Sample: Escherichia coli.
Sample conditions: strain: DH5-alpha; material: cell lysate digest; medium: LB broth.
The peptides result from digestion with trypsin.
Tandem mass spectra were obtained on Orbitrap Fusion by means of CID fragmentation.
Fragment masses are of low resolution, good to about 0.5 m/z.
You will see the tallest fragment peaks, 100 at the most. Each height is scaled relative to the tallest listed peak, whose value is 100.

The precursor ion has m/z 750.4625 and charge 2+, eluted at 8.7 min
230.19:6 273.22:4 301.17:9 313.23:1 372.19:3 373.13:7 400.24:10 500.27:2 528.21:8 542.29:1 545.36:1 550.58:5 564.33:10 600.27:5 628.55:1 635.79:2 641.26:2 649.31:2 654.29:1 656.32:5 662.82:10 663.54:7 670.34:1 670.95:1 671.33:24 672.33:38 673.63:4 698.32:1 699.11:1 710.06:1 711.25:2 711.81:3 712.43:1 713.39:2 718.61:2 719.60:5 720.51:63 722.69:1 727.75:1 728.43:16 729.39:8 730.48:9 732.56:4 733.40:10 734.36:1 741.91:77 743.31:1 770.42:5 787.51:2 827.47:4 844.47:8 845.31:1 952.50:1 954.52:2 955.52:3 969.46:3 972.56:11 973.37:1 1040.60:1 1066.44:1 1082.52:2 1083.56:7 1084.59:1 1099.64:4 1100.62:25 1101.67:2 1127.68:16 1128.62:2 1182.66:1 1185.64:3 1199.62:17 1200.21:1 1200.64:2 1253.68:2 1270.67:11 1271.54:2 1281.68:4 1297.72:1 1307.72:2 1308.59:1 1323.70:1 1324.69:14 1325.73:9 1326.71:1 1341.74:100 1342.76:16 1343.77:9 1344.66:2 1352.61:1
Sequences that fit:
#1 [+229.1629]-AVQQNK[+229.1629]PTR, probability 99%
Monoisotopic mass: 1498.8986 Da | Error: +7.9 ppm | Share of listed intensity explained: 37% | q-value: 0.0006 | From protein: Large ribosomal subunit protein bL32 (rpmF, P0A7N5) | Protein positions: 2-10 | Organism: Escherichia coli | Observed mass: 1498.910 Da | Order taken from the database: P7-R9
Fragment ions: 273.22 a1, 301.17 b1, 372.19 a2, 373.13 y3, 400.24 b2, 528.21 b3, 564.33 b6^2, 600.27 y8^2, 656.32 b4, 730.48 y4, 741.91 p-H2O^2, 770.42 b5, 827.47 y5-NH3, 844.47 y5, 845.31 y5+i, 955.52 y6-NH3, 972.56 y6, 973.37 y6+i, 1083.56 y7-NH3, 1084.59 y7-NH3+i, 1099.64 a6, 1100.62 y7, 1101.67 y7+i, 1127.68 b6, 1128.62 b6+i, 1199.62 y8, 1307.72 b8-H2O, 1308.59 b8-H2O+i